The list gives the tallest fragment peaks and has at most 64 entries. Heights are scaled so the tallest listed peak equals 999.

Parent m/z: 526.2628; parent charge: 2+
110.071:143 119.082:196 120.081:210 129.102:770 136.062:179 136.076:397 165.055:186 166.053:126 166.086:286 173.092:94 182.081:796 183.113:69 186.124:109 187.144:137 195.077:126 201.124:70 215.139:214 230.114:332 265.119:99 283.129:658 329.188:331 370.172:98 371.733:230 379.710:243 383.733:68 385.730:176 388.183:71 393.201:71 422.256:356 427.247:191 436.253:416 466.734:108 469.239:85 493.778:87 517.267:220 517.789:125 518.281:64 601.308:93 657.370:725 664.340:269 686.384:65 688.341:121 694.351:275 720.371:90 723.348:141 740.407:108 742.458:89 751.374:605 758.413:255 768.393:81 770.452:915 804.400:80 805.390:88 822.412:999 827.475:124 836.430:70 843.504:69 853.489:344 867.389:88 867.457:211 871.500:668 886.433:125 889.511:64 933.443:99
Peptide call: TQQSRSPTF
Probability correct: 99%
Precursor error: +1.5 ppm; Intensity explained: 19%; Bond coverage: 6 of 8; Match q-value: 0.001; Organism: Homo sapiens
Ion assignments: 120.081: imm F, 166.086: y1, 230.114: b2, 393.201: b7^2, 466.734: y8-18^2, 601.308: b5, 688.341: b6, 694.351: y6, 804.400: y7-18, 805.390: y7-17, 822.412: y7, 886.433: b8, 933.443: y8-17
Another precursor seems to contribute: GKVRTDITY, charge 2, m/z 526.79; its peaks: 182.081: y1, 186.124: b2, 283.129: y2, 657.370: b6, 768.393: y6, 770.452: b7, 867.457: y7, 871.500: b8

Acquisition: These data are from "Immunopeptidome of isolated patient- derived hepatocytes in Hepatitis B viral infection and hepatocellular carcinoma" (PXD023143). Sample source (organism): Homo sapiens. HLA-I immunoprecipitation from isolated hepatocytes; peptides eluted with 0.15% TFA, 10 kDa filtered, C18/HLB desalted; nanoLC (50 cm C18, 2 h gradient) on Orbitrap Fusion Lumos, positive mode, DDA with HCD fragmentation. The sample: extract: HLA-I bound peptides (immunoprecipitation). Digestion enzyme: none used. MS/MS on Orbitrap Fusion Lumos, fragmentation by HCD.